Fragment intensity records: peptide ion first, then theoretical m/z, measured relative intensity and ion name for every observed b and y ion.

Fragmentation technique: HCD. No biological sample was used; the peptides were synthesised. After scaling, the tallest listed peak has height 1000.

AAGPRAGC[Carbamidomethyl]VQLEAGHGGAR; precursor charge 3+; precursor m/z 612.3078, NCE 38
<peaks>
'143.081','171' <b2>
'175.119','208' <y1>
'200.103','57' <b3>
'246.156','20' <y2>
'249.133','246' <y5^2+>
'277.643','101' <y6^2+>
'303.178','54' <y3>
'313.162','103' <y7^2+>
'360.199','486' <y4>
'371.177','174' <b8^2+>
'377.683','35' <y8^2+>
'420.711','79' <b9^2+>
'434.225','32' <y9^2+>
'453.257','38' <b5>
'484.740','60' <b10^2+>
'497.258','191' <y5>
'498.254','45' <y10^2+>
'541.282','17' <b11^2+>
'554.279','576' <y6>
'581.315','109' <b7>
'625.316','1000' <y7>
'738.362','16' <b15^2+>
'741.346','716' <b8>
'754.359','913' <y8>
'795.384','16' <b17^2+>
'840.414','515' <b9>
'846.921','87' <y17^2+>
'867.443','616' <y9>
'882.440','20' <y18^2+>
'968.473','496' <b10>
'995.502','151' <y10>
'1081.557','20' <b11>
'1210.600','57' <b12>
'1338.658','48' <b14>
</peaks>

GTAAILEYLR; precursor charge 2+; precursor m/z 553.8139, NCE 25
<peaks>
'159.076','71' <b2>
'175.119','51' <y1>
'230.114','137' <b3>
'288.203','44' <y2>
'301.151','413' <b4>
'347.200','11' <y5^2+>
'403.742','52' <y6^2+>
'414.235','188' <b5>
'439.261','12' <y7^2+>
'451.266','145' <y3>
'474.779','33' <y8^2+>
'525.303','4' <y9^2+>
'527.319','41' <b6>
'580.309','395' <y4>
'656.361','15' <b7>
'693.393','1000' <y5>
'806.477','471' <y6>
'819.425','10' <b8>
'877.514','237' <y7>
'932.509','4' <b9>
'948.551','134' <y8>
</peaks>

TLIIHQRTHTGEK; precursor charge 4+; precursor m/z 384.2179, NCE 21
<peaks>
'147.113','22' <y1>
'215.139','114' <b2>
'365.188','121' <y9^3+>
'402.883','172' <y10^3+>
'414.720','8' <y7^2+>
'434.225','11' <y4>
'440.577','1000' <y11^3+>
'478.272','220' <y12^3+>
'478.749','52' <y8^2+>
'547.279','295' <y9^2+>
'603.821','118' <y10^2+>
'660.363','21' <y11^2+>
</peaks>

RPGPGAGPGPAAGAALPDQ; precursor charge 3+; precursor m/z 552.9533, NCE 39
<peaks>
'147.076','1000' <y1>
'254.161','87' <b2>
'262.103','367' <y2>
'297.161','85' <b7^2+>
'359.156','477' <y3>
'374.198','181' <b9^2+>
'422.725','256' <b10^2+>
'458.243','597' <b11^2+>
'493.762','287' <b12^2+>
'522.273','517' <b13^2+>
'536.294','88' <b6>
'557.791','128' <b14^2+>
'593.310','265' <b15^2+>
'593.315','265' <b7>
'742.373','38' <y8>
'747.390','667' <b9>
'915.480','73' <b11>
'1043.538','65' <b13>
'1185.612','74' <b15>
</peaks>

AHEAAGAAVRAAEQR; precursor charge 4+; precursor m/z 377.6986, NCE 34
<peaks>
'169.577','2' <b3^2+>
'175.119','182' <y1>
'205.095','4' <b4^2+>
'209.103','424' <b2>
'240.614','4' <b5^2+>
'252.132','1' <y4^2+>
'269.124','37' <b6^2+>
'300.839','2' <y8^3+>
'303.178','398' <y2>
'304.643','3' <b7^2+>
'324.518','2' <y9^3+>
'338.146','496' <b3>
'365.701','99' <y6^2+>
'409.183','337' <b4>
'415.236','443' <y7^2+>
'432.220','54' <y3>
'450.754','1000' <y8^2+>
'467.746','3' <b10^2+>
'480.220','59' <b5>
'486.273','195' <y9^2+>
'503.257','55' <y4>
'503.265','55' <b11^2+>
'514.783','378' <y10^2+>
'537.242','156' <b6>
'550.302','16' <y11^2+>
'574.294','132' <y5>
'585.821','2' <y12^2+>
'608.279','26' <b7>
'679.316','4' <b8>
'778.384','1' <b9>
</peaks>